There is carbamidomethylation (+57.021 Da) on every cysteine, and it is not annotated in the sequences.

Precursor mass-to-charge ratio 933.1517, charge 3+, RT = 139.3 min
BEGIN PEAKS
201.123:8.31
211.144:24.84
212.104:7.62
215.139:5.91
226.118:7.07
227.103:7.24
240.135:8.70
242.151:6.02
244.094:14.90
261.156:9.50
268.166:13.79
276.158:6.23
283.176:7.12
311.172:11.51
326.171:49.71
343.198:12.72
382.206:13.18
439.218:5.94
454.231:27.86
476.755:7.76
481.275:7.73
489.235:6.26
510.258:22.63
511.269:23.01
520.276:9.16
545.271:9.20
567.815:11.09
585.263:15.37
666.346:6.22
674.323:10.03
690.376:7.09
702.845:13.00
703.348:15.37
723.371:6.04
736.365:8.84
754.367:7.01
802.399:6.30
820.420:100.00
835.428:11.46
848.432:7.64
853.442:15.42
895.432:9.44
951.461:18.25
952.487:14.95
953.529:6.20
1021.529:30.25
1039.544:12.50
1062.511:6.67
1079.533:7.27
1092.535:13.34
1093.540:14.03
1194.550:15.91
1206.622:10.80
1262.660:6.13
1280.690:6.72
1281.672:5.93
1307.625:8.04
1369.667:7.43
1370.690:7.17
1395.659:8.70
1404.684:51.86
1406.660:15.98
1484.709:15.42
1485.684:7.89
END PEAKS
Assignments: 201.123 -> internal TV, 211.144 -> internal LP, 212.104 -> internal PGG, 226.118 -> internal AGP, 240.135 -> internal PAA, 242.151 -> b3, 244.094 -> internal DQ, 268.166 -> internal GLP, 276.158 -> y2, 311.172 -> internal PGGV, 326.171 -> internal PLD, 382.206 -> internal PGGVA, 439.218 -> y3, 454.231 -> internal PLDQ, 481.275 -> b6, 510.258 -> y4, 545.271 -> internal PGGVAY, 666.346 -> y6, 702.845 -> y13(2+), 703.348 -> y13(2+) isotope, 723.371 -> y7, 736.365 -> b9-H2O, 754.367 -> b9, 802.399 -> y8-H2O, 820.420 -> y8, 835.428 -> b10-H2O, 853.442 -> b10, 951.461 -> y9, 1021.529 -> b12-H2O, 1039.544 -> b12, 1062.511 -> y10-NH3, 1079.533 -> y10, 1194.550 -> y11, 1262.660 -> b15-H2O, 1280.690 -> b15, 1307.625 -> y12, 1404.684 -> y13
Possible sequences:
1. LAGPAADGTVVSLAGLPLDQMPGGVAYEK - 0.99
Precursor error: -1.3 ppm
Intensity explained: 68%
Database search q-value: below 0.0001
From protein: ABC-type transporter, periplasmic component (Branched-chain amino acid transport) (Rmet_3488, Q1LHL6)
Protein positions: 267-295
Precursor neutral mass: 2796.433 Da
Residues the ladder does not order: L1-G3, P4-A6, D7-T9, V11-S12, L13-G15, G24-V25, E28-K29

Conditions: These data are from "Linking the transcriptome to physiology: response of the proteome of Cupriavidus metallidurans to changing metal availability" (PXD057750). The biological material was derived from Cupriavidus metallidurans CH34. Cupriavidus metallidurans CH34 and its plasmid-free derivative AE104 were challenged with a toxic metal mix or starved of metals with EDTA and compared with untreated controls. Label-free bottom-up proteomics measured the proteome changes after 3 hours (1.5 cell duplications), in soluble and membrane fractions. Sample conditions: medium: Tris-buffered mineral salt medium with sodium gluconate. enzyme=trypsin. Spectra were acquired by HCD fragmentation; the instrument was Orbitrap Exploris 480.